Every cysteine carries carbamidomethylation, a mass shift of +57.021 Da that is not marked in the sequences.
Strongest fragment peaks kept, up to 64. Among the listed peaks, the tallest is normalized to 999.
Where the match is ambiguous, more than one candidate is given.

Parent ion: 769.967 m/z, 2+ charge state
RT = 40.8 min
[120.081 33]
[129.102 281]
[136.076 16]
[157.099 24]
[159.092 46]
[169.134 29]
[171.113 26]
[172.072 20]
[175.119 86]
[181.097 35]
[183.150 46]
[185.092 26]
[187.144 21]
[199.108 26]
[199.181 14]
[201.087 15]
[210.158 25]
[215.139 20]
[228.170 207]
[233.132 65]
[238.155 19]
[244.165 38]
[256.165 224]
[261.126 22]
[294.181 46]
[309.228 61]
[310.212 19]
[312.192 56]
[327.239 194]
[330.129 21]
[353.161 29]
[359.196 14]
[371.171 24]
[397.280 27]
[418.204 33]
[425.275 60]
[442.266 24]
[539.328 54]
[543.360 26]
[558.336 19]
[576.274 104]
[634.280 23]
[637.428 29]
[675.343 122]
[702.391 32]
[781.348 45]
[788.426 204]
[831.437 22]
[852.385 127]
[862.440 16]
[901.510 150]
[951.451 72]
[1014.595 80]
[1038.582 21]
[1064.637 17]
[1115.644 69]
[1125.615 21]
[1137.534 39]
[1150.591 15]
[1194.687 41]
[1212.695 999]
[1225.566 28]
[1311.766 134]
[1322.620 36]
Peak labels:
  1212.695 y11
  129.102 internal VG-CO
  228.170 b2
  788.426 y7
  327.239 b3
  901.510 y8
  1311.766 y12
  675.343 y6
  576.274 y5
  175.119 y1
  1014.595 y9
  1115.644 y10
  309.228 b3-H2O
  425.275 internal PTLI
  312.192 internal PTL
  294.181 internal PTL-H2O
  1194.687 y11-H2O
  181.097 internal PT-H2O
  418.204 y3
  637.428 internal PTLIIV
  171.113 internal PT-CO
  199.108 internal PT
  210.158 b2-H2O
  157.099 internal VG
  187.144 internal TL-CO
  215.139 internal TL
  310.212 b3-NH3
Candidate peptides:
#1 VKVPTLIIVGTQDR, probability 0.99
Theoretical neutral mass: 1537.9192 Da | Explained intensity: 70% | Backbone bonds with an ion: 10 of 13 | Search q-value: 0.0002 | Measured neutral mass: 1537.919 Da | Residues whose order the peaks leave open: V1-K2, G10-T11, Q12-D13

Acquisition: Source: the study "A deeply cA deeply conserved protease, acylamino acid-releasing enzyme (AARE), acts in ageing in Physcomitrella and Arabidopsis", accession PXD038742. Experimental condition: organism: Physcomitrella patens. The digestion used trypsin. Instrument used: Q Exactive.